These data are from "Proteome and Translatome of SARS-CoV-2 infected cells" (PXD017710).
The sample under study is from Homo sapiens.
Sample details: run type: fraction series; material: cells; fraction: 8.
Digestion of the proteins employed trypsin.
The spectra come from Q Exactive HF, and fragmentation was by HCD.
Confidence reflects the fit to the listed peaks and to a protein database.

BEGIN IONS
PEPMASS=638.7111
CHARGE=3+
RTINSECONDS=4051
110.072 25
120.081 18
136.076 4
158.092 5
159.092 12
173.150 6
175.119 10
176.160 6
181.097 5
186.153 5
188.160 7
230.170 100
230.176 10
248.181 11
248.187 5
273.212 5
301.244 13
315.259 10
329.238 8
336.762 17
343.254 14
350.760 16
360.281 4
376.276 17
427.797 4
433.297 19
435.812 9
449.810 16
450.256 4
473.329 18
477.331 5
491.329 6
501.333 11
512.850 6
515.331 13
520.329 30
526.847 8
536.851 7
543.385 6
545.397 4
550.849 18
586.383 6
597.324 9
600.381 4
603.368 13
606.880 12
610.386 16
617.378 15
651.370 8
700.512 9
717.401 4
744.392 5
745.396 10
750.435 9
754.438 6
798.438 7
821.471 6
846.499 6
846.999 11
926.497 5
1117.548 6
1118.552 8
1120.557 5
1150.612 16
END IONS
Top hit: [+229.1629]-LK[+229.1629]PTM[+15.9949]AFMSGK[+229.1629] [good, 85%] or [+229.1629]-LK[+229.1629]PTMAFM[+15.9949]SGK[+229.1629] [speculative, 10%]
These differ only in where the modification sits.
PTMs: a TMT 6/10/11-plex tag on the N-terminus, a TMT 6/10/11-plex tag on K2, oxidation on M5 and a TMT 6/10/11-plex tag on K11; Monoisotopic mass: 1913.1087 Da; Bond coverage: 9 of 10; Observed mass: 1913.111 Da; Residues whose order the peaks leave open: M5-A6
Fragment assignments for the leading candidate: 120.081 Imm-F, 230.170 cleaved tag, 315.259 a1, 343.254 b1, 350.760 b2(2+), 376.276 y1, 433.297 y2, 449.810 b4(2+), 520.329 y3, 617.378 parent-CH4SO(3+), 651.370 y4, 700.512 b2, 798.438 y5, 1117.548 y8, 1118.552 y8 13C, 1150.612 y9-CH4SO